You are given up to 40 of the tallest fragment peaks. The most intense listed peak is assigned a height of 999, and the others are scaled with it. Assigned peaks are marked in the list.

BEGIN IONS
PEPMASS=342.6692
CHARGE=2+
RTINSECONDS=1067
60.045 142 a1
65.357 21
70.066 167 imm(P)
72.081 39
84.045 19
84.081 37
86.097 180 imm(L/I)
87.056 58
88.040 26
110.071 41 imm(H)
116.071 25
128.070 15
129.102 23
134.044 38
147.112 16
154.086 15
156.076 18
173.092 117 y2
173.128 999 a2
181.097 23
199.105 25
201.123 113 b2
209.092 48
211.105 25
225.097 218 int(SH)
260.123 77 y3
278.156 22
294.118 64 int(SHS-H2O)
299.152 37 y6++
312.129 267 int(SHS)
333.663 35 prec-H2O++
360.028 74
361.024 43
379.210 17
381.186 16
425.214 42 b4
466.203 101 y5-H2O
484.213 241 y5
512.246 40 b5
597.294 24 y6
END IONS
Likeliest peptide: SLSHSPG (favoured, 75%)
Precursor neutral mass: 683.324 Da

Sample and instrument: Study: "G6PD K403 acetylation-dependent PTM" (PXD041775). Sample: Homo sapiens. Sample details: strain: HEK293T; material: immunoprecipitated Flag-tagged G6PD (gel band); extract: anti-Flag immunoprecipitation, in-gel tryptic digest. The peptides come from proteins digested with trypsin. Acquired on Q Exactive with HCD.